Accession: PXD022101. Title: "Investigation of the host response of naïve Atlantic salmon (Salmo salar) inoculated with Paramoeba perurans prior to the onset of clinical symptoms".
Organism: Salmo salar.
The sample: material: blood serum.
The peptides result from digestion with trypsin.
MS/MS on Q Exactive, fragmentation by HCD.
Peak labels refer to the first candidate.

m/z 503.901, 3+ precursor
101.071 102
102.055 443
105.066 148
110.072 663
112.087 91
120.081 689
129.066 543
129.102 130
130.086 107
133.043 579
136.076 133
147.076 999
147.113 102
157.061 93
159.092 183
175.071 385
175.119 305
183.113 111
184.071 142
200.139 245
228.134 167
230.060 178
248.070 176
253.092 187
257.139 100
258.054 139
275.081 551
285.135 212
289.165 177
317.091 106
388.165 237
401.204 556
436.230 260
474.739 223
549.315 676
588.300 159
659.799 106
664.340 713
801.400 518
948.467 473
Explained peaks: 175.12 [y1 +R] | 289.17 [y2 +N] | 436.23 [y3 +F] | 549.32 [y4 +L] | 664.34 [y5 +D] | 801.40 [y6 +H] | 401.20 [y6(2+)] | 948.47 [y7 +F] | 474.74 [y7(2+)] | 588.30 [y9(2+) +NL] | 175.07 [b2 +SS] | 659.80 [y10-NH3(2+)] | 157.06 [b2-H2O] | 317.09 [b3-H2O] | 147.08 [a2] | 200.14 [NL-CO internal] | 228.13 [NL internal] | 230.06 [SC(cam)-H2O internal] | 248.07 [SC(cam) internal] | 253.09 [HD internal] | 257.14 [FH-CO internal] | 275.08 [C(cam)N internal] | 285.14 [FH internal] | 388.17 [C(cam)NL internal] | 110.07 [immonium H] | 112.09 [immonium R-NH3] | 120.08 [immonium F] | 133.04 [immonium C(cam)]
Candidates, best first:
  SSC(cam)NLFHDLFNR 0.99
Formula: C65H96N20O20S
Explained intensity: 81%
Cleavages seen: 9 of 11
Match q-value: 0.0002
Protein match: Multiple inositol polyphosphate phosphatase 1 (LOC106578953, A0A1S3NE73)
Residues: 319-330
Species: Salmo salar
Measured neutral mass: 1508.681 Da
Residues whose order the peaks leave open: N4-L5